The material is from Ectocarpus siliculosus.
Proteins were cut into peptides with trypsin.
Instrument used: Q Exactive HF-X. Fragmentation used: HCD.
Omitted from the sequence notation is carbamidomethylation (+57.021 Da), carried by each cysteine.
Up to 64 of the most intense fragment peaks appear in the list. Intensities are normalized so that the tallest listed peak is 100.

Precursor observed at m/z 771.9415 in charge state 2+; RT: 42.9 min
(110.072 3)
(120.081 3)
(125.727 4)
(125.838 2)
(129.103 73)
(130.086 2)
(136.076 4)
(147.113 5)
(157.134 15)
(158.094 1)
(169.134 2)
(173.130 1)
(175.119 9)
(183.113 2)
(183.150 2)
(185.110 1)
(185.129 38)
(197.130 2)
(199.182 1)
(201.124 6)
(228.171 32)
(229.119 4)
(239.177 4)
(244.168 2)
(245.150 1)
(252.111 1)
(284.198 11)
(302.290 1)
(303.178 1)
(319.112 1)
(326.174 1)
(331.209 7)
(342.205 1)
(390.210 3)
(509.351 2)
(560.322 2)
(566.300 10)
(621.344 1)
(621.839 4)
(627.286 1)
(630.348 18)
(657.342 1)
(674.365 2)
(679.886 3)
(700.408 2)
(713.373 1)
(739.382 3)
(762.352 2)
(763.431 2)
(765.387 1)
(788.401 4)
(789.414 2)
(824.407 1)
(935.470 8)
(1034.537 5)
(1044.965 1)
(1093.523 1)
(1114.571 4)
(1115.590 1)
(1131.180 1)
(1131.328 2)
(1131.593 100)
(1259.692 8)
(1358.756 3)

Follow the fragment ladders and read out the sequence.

Neutral mass 1541.868 Da (precursor m/z 771.9415, 2+).

Start at 19.018 (water plus a proton) and follow the y series from the C-terminus:
y1 175.119: +156.101 = R
y2 303.178: +128.059 = Q
y3 390.210: +87.032 = S
y5 560.322: +170.112 = a gap (could be A + V, or G + L/I, in either order)
y6 674.365: +114.043 = N
y7 788.401: +114.036 = N
y8 935.470: +147.069 = F
y9 1034.537: +99.067 = V
y10 1131.593: +97.056 = P
y11 1259.692: +128.099 = K
y12 1358.756: +99.064 = V
From the end of the y ladder to the whole peptide (MH+): 184.12 = a gap (could be A + L/I, in either order)

In the b series, reading runs from the N-terminus and begins at a proton (1.007):
b2 185.129: +184.122 = a gap (could be A + L/I, in either order)
b3 284.198: +99.069 = V
b5 509.351: +225.153 = a gap (could be K + P, in either order)

From these steps alone: <gap 184.122>VKPVFNN<gap 170.112>SQR.

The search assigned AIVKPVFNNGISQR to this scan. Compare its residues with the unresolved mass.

184.122: AI, 184.121 by calculation
170.112: GI, 170.106 by calculation
Its calculated mass is 1541.868 Da, and the precursor gives 1541.868.

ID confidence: secure
Fragment annotation: 120.081 = F immonium, 157.134 = a2, 158.094 = y1-NH3, 169.134 = internal PV-CO, 173.130 = internal IS-CO, 175.119 = y1, 183.113 = internal IS-H2O, 185.129 = b2, 197.130 = internal PV, 201.124 = internal IS, 228.171 = internal VK, 284.198 = b3, 303.178 = y2, 390.210 = y3, 509.351 = b5, 560.322 = y5, 566.300 = y10 2+, 621.344 = y11-H2O 2+, 621.839 = y11-NH3 2+, 630.348 = y11 2+, 674.365 = y6, 679.886 = y12 2+, 763.431 = parent-NH3 2+, 788.401 = y7, 935.470 = y8, 1034.537 = y9, 1114.571 = y10-NH3, 1131.593 = y10, 1259.692 = y11, 1358.756 = y12